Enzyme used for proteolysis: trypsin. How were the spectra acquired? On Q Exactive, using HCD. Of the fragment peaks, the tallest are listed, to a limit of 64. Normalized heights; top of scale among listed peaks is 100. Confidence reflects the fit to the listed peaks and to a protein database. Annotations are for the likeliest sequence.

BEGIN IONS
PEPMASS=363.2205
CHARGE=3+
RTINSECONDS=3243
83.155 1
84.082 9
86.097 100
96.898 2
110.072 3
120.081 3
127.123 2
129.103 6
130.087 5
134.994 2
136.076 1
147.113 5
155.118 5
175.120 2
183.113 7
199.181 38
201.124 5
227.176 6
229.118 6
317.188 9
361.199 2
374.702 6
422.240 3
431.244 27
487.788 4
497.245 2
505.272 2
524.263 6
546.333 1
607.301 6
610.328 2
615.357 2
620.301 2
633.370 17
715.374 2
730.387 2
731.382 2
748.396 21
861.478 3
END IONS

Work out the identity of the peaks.
147.113: y1 +K
546.333: y5
633.370: y6 +S
317.188: y6^2
748.396: y7 +D
374.702: y7^2
861.478: y8 +L
431.244: y8^2
487.788: y9^2 +I
227.176: b2 +LI
129.103: y1-H2O
130.087: y1-NH3
615.357: y6-H2O
730.387: y7-H2O
422.240: y8-H2O^2
199.181: a2
201.124: int LD-CO
229.118: int LD
84.082: imm. K-NH3
86.097: imm. L/I

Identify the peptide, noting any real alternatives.
LILDSARATK (0.99)

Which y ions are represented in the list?
y1, y5, y6, y7, y8 and y9.

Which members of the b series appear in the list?
b2.